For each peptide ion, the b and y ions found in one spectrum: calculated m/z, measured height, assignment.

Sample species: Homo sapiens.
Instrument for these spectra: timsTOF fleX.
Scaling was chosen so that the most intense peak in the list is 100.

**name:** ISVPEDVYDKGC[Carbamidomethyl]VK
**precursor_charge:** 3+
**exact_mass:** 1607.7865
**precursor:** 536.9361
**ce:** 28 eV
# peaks
704.842;100.0 (y(12)²⁺)
869.419;36.8 (y(7))
968.487;35.5 (y(8))
1212.557;29.0 (y(10))
1083.514;6.5 (y(9))

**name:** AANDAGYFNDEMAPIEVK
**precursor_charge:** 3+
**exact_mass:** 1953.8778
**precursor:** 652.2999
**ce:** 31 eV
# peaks
849.888;100.0 (y(15)²⁺)
1031.508;85.2 (y(9))
916.481;77.8 (y(8))
1168.454;51.9 (b(11))
1039.412;18.5 (b(10))

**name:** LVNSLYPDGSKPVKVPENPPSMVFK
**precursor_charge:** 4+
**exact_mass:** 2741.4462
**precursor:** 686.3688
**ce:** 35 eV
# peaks
1027.043;100.0 (y(19)²⁺)
1165.117;65.3 (y(21)²⁺)
978.517;60.4 (y(18)²⁺)
1108.575;55.5 (y(20)²⁺)
919.471;43.6 (y(8))
921.003;39.6 (y(17)²⁺)
1145.566;39.6 (y(10))
805.428;32.7 (y(7))
1048.513;23.8 (y(9))
787.435;22.8 (b(7))
1110.089;10.9 (b(21)²⁺)